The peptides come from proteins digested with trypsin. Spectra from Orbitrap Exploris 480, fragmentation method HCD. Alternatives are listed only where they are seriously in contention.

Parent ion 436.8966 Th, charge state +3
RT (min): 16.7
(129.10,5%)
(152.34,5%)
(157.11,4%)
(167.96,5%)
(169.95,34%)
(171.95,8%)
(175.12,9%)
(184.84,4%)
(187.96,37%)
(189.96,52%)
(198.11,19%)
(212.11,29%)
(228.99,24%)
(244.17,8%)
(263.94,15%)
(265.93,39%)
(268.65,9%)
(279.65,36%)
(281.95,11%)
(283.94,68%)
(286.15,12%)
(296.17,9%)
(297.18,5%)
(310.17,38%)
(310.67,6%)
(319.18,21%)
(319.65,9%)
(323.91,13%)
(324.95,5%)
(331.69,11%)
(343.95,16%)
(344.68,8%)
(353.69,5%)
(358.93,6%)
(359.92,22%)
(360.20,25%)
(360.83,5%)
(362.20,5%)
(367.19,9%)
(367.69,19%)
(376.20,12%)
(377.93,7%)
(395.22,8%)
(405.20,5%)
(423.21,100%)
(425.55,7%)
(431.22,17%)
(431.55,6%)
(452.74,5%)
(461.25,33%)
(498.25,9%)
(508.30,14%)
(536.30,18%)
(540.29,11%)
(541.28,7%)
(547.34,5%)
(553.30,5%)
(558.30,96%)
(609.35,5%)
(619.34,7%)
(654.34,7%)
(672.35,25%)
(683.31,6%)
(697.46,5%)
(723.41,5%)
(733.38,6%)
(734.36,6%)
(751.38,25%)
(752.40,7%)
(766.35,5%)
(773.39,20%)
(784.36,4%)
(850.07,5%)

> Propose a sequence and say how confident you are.
REHLTNPTQGR, probability 0.99

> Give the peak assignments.
mz,ion
157.11,y1-H2O
175.12,y1
212.11,b3^2
268.65,b4^2
279.65,y5^2
286.15,b2
310.17,b5-H2O^2
319.18,b5^2
360.20,y3
367.19,b6-H2O^2
367.69,b6-NH3^2
376.20,b6^2
395.22,a3
405.20,b3-H2O
423.21,b3
431.22,precursor-NH3^3
461.25,y4
508.30,a4
536.30,b4
540.29,y5-H2O
541.28,y5-NH3
558.30,y5
672.35,y6
733.38,b6-H2O
734.36,b6-NH3
751.38,b6
773.39,y7

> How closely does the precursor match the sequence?
The deviation from the calculated m/z of 436.8971 is -1.1 ppm.

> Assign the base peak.
The identity of the m/z 423.21 peak is b3: the first 3 residues (REH), charge 1+.

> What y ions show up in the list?
y1, y3, y4, y5, y6 and y7.